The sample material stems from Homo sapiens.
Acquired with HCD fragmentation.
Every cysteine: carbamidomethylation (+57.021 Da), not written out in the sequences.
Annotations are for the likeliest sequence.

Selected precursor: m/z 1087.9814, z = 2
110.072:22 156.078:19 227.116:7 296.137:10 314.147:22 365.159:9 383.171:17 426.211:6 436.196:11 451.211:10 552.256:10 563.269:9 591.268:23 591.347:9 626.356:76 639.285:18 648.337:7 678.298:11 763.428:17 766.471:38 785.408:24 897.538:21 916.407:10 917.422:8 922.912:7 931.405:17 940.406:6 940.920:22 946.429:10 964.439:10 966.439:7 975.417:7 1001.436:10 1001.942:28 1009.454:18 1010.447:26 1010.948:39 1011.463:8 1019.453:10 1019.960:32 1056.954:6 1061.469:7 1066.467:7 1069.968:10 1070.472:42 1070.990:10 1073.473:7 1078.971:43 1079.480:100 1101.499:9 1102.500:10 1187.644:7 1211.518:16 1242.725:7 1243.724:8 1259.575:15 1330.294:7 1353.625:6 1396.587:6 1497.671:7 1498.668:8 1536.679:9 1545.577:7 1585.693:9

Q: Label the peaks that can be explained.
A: 156.078 [y1], 227.116 [y2], 314.147 [y3], 451.211 [y4], 552.256 [y5], 639.285 [y6], 964.439 [y9], 1101.499 [y10], 1259.575 [y12], 1497.671 [y14], 940.406 [y18^2], 296.137 [b3], 383.171 [b4], 591.268 [b6], 678.298 [b7], 916.407 [b9], 1211.518 [b12], 1536.679 [b15], 931.405 [b18^2], 1010.447 [b20^2], 946.429 [y9-H2O], 365.159 [b4-H2O], 436.196 [b5-H2O], 1001.436 [b20-H2O^2], 563.269 [a6], 1078.971 [prec-H2O^2], 1079.480 [prec-NH3^2], 110.072 [immonium H], 1010.948 [b20^2 iso1], 1102.500 [y10 iso1], 1498.668 [y14 iso1]

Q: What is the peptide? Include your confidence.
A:
#1 ASHSAHSTHSAHSTHSTHSAH, probability 99%

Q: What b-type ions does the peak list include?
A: b3, b4, b6, b7, b9, b12, b15, b18 and b20.

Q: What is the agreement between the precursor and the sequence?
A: Taking 1087.9766 as the calculated m/z, the error equals +4.4 ppm.

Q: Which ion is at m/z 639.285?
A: The ion y6 accounts for m/z 639.285: the last 6 residues (STHSAH), charge 1+.

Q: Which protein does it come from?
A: ATP-dependent RNA helicase DHX15 (DHX15, O43143), residues 79 to 99.